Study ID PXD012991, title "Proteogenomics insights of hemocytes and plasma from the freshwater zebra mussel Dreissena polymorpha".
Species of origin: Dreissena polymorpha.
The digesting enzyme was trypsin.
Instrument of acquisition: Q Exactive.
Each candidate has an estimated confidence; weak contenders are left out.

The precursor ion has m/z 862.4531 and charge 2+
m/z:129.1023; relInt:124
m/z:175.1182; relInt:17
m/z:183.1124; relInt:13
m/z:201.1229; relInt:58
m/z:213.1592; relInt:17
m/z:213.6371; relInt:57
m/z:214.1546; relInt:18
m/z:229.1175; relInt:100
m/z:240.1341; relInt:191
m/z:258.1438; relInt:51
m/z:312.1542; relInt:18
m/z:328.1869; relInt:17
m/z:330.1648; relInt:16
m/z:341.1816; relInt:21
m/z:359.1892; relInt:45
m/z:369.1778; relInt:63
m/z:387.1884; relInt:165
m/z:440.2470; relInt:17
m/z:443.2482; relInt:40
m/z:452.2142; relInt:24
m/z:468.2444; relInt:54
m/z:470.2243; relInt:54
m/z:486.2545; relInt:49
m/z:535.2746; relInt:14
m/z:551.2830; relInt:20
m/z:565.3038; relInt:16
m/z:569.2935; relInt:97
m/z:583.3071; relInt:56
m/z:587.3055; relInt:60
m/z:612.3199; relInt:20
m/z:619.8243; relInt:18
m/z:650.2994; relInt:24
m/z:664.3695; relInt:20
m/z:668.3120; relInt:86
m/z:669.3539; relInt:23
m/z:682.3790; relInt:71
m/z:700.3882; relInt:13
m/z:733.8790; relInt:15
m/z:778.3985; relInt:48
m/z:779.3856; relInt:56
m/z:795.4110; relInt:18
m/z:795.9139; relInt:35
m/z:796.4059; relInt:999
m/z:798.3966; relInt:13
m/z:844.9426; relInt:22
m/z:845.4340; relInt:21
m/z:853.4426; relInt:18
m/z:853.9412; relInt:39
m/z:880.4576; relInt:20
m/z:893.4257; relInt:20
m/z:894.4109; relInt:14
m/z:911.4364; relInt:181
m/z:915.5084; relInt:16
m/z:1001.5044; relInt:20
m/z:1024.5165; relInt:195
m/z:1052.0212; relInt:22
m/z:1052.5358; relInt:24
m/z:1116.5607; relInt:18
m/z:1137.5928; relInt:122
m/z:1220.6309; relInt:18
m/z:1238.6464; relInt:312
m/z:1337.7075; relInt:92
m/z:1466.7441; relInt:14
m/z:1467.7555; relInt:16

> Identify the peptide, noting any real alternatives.
1. GTVEVTILDPSGHRDK (confidence 99%)

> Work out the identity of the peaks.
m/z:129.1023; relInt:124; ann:y1-H2O+
m/z:175.1182; relInt:17; ann:?
m/z:183.1124; relInt:13; ann:int. TV-H2O
m/z:201.1229; relInt:58; ann:int. TV
m/z:213.1592; relInt:17; ann:?
m/z:213.6371; relInt:57; ann:?
m/z:214.1546; relInt:18; ann:?
m/z:229.1175; relInt:100; ann:int. VE
m/z:240.1341; relInt:191; ann:b3-H2O+
m/z:258.1438; relInt:51; ann:b3+
m/z:312.1542; relInt:18; ann:int. TVE-H2O
m/z:328.1869; relInt:17; ann:int. VEV
m/z:330.1648; relInt:16; ann:int. TVE
m/z:341.1816; relInt:21; ann:?
m/z:359.1892; relInt:45; ann:a4+
m/z:369.1778; relInt:63; ann:b4-H2O+
m/z:387.1884; relInt:165; ann:b4+
m/z:440.2470; relInt:17; ann:?
m/z:443.2482; relInt:40; ann:int. EVTI
m/z:452.2142; relInt:24; ann:?
m/z:468.2444; relInt:54; ann:b5-H2O+
m/z:470.2243; relInt:54; ann:?
m/z:486.2545; relInt:49; ann:b5+
m/z:535.2746; relInt:14; ann:int. PSGHR
m/z:551.2830; relInt:20; ann:?
m/z:565.3038; relInt:16; ann:?
m/z:569.2935; relInt:97; ann:y10++
m/z:583.3071; relInt:56; ann:?
m/z:587.3055; relInt:60; ann:b6+
m/z:612.3199; relInt:20; ann:y5+
m/z:619.8243; relInt:18; ann:y11++
m/z:650.2994; relInt:24; ann:int. PSGHRD
m/z:664.3695; relInt:20; ann:?
m/z:668.3120; relInt:86; ann:?
m/z:669.3539; relInt:23; ann:y12++
m/z:682.3790; relInt:71; ann:b7-H2O+
m/z:700.3882; relInt:13; ann:b7+
m/z:733.8790; relInt:15; ann:y13++
m/z:778.3985; relInt:48; ann:y7-H2O+
m/z:779.3856; relInt:56; ann:y7-NH3+
m/z:795.4110; relInt:18; ann:?
m/z:795.9139; relInt:35; ann:?
m/z:796.4059; relInt:999; ann:y7+
m/z:798.3966; relInt:13; ann:?
m/z:844.9426; relInt:22; ann:?
m/z:845.4340; relInt:21; ann:?
m/z:853.4426; relInt:18; ann:precursor-H2O++
m/z:853.9412; relInt:39; ann:precursor-NH3++
m/z:880.4576; relInt:20; ann:?
m/z:893.4257; relInt:20; ann:y8-H2O+
m/z:894.4109; relInt:14; ann:y8-NH3+
m/z:911.4364; relInt:181; ann:y8+
m/z:915.5084; relInt:16; ann:?
m/z:1001.5044; relInt:20; ann:?
m/z:1024.5165; relInt:195; ann:y9+
m/z:1052.0212; relInt:22; ann:?
m/z:1052.5358; relInt:24; ann:?
m/z:1116.5607; relInt:18; ann:?
m/z:1137.5928; relInt:122; ann:y10+
m/z:1220.6309; relInt:18; ann:y11-H2O+
m/z:1238.6464; relInt:312; ann:y11+
m/z:1337.7075; relInt:92; ann:y12+
m/z:1466.7441; relInt:14; ann:y13+
m/z:1467.7555; relInt:16; ann:y13+ M+1

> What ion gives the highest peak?
Peak at m/z 796.4059, assigned y7+: the last 7 residues (PSGHRDK), charge 1+.

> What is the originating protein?
Uncharacterized protein (DPMN_118122, A0A9D4JN80), residues 187 to 202.